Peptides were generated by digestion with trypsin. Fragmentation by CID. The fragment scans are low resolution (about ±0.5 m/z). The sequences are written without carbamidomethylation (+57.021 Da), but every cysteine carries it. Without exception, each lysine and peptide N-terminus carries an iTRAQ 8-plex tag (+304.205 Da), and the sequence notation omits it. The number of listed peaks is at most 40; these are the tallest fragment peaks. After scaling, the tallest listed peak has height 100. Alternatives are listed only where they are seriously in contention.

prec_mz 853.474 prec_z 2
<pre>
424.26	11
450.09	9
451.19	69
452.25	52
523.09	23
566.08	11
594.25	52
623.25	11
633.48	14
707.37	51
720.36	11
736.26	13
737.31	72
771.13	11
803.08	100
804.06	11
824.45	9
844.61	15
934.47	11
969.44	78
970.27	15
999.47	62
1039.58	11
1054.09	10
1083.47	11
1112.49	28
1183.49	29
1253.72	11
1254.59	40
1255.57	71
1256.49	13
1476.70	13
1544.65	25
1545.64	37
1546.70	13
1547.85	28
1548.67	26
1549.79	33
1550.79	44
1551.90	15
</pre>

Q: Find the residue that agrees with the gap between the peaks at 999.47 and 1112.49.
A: A difference of 113.02 is observed; it matches leucine or isoleucine (L/I), residue mass 113.08.

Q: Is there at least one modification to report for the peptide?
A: No, nothing to report.

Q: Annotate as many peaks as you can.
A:
* 451.19 = y(1)
* 623.25 = y(3)
* 737.31 = y(4)
* 999.47 = y(6)
* 1112.49 = y(7)
* 1183.49 = y(8)
* 1254.59 = y(9)
* 523.09 = b(2)
* 594.25 = b(3)
* 707.37 = b(4)
* 969.44 = b(6)
* 1083.47 = b(7)
* 1255.57 = b(9)
* 720.36 = y(4)-17
* 424.26 = a(1)
* 844.61 = precursor-18^2+
* 970.27 = b(6) isotope
* 1256.49 = b(9) isotope

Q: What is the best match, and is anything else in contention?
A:
1) FAAIFDNGDK [secure]

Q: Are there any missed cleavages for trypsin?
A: None present.

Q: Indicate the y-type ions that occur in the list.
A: y1, y3, y4, y6, y7, y8 and y9.

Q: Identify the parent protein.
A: Glutamate--tRNA ligase, cytoplasmic (GUS1, P46655), residues 63 to 72.

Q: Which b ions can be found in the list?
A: b2, b3, b4, b6, b7 and b9.